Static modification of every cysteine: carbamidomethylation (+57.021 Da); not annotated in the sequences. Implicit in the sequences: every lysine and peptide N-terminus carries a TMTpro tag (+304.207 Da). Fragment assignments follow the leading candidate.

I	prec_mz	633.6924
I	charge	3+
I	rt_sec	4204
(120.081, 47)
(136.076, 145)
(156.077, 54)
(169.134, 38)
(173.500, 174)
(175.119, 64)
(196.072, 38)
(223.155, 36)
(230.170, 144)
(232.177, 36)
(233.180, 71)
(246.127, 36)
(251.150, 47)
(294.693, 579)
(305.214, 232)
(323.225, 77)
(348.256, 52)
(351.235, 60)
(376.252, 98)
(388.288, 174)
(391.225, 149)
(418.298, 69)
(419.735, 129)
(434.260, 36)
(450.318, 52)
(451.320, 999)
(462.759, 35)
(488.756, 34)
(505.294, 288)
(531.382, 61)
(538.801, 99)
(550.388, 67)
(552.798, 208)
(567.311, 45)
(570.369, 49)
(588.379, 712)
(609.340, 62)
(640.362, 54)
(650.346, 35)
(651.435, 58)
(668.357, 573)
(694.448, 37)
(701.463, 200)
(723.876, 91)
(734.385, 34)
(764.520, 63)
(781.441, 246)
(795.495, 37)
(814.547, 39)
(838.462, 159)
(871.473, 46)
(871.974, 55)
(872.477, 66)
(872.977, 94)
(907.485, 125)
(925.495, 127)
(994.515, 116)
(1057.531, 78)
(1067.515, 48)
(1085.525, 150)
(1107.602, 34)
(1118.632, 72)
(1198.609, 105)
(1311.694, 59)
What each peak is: 451.320 is y1+, 588.379 is y2+, 294.693 is y2++, 701.463 is y3+, 351.235 is y3++, 814.547 is y4+, 1118.632 is y7+, 376.252 is b1+, 505.294 is b2+, 668.357 is b3+, 781.441 is b4+, 838.462 is b5+, 925.495 is b6+, 1085.525 is b7+, 1198.609 is b8+, 1311.694 is b9+, 570.369 is y2-H2O+, 650.346 is b3-H2O+, 907.485 is b6-H2O+, 1067.515 is b7-H2O+, 348.256 is a1+, 640.362 is a3+, 1057.531 is a7+, 223.155 is int LH-CO, 251.150 is int LH, 136.076 is immonium Y, 305.214 is whole tag
Top hit: AEYLGSCLLHK
How sure: 0.99
Mods: only the fixed ones
Molecular formula: C73[13C]14H141N17[15N]4O23S
Matched intensity: 66%
Source protein: Long-chain-fatty-acid--CoA ligase 5 (Acsl5, O88813)
Location: 115-125
Neutral mass: 1898.055 Da
Order taken from the database: none

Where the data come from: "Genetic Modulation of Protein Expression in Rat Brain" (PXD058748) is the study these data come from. The sample material stems from Rattus norvegicus. Conditions of this sample: material: whole brain. Enzyme used for proteolysis: trypsin. Spectra from Orbitrap Fusion, fragmentation method HCD.